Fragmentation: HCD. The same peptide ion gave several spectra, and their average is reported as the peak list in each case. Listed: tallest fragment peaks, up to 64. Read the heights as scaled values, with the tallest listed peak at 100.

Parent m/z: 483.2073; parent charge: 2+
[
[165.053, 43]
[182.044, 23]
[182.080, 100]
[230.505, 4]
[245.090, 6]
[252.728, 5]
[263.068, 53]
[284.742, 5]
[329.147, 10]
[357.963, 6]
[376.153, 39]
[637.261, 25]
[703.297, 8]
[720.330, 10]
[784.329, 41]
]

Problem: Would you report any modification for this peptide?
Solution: Yes, it is modified: oxidation on M2.

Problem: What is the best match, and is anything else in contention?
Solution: DM[+15.9949]IFNFY
Assignment confidence: 0.99

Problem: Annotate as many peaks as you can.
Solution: 182.08 (y1+); 263.07 (b2+); 329.15 (y2+); 376.15 (b3+); 637.26 (b5+); 720.33 (b6-CH4SO+); 784.33 (b6+)